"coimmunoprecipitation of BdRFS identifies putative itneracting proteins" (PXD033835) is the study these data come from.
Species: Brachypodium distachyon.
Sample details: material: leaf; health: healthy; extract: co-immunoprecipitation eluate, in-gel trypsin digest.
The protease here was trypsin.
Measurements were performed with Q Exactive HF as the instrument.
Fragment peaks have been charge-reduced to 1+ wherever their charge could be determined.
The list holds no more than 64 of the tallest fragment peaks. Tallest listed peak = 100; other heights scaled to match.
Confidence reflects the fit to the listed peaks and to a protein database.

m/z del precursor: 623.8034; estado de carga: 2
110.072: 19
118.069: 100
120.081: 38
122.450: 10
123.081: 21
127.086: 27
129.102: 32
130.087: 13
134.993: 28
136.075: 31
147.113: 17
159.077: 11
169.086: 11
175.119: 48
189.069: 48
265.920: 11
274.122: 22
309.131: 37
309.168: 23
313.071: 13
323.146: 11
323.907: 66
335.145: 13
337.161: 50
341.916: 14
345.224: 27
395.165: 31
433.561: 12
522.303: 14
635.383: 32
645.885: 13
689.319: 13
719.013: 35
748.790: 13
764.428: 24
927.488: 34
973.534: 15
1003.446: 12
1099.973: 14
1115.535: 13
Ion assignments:
b2	189.069
y1	175.119
y7	927.488
y5	635.383
Y immonium	136.075
y6	764.428
y4	522.303
Sequences that fit:
1. MGMYEIYIAR (prob. 0.99)
Precursor mass error: +2.9 ppm
Protein match: Pre-mRNA-splicing factor SYF1 (LOC100840289, I1GRS4)
Location: 680-689